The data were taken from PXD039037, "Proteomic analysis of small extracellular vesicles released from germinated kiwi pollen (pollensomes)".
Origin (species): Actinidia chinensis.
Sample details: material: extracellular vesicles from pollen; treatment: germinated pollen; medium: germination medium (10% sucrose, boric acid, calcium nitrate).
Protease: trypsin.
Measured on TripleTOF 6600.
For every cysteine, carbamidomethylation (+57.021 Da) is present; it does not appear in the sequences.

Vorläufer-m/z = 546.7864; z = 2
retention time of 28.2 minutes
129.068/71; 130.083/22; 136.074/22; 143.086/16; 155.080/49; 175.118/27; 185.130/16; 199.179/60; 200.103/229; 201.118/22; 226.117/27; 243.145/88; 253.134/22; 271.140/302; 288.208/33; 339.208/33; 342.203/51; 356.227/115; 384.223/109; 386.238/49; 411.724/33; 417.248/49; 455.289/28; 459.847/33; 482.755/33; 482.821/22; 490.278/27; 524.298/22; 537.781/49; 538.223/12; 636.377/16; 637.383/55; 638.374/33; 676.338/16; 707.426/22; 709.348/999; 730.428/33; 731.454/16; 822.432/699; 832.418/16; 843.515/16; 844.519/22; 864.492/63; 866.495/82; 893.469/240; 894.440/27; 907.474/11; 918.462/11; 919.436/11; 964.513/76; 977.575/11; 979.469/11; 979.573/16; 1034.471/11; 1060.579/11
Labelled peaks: 175.118 -> y1; 288.208 -> y2; 417.248 -> y3; 709.348 -> y5; 822.432 -> y6; 411.724 -> y6^2+; 893.469 -> y7; 964.513 -> y8; 482.755 -> y8^2+; 129.068 -> b2; 200.103 -> b3; 271.140 -> b4; 384.223 -> b5; 676.338 -> b7; 918.462 -> b9; 253.134 -> b4-H2O; 243.145 -> a4; 356.227 -> a5; 537.781 -> prec-H2O^2+; 185.130 -> int AI; 136.074 -> imm(Y)
First choice: GAAAIYEEIR
Assignment confidence: 0.99
Formula: C48H77N13O16; Calculated mass: 1091.5611 Da; Precursor mass error: -2.6 ppm; From protein: ATP-dependent 6-phosphofructokinase (PFK, A0A2R6PIR7); Protein's organism: Actinidia chinensis; Order not shown by the fragments: G1-A2, Y6-E7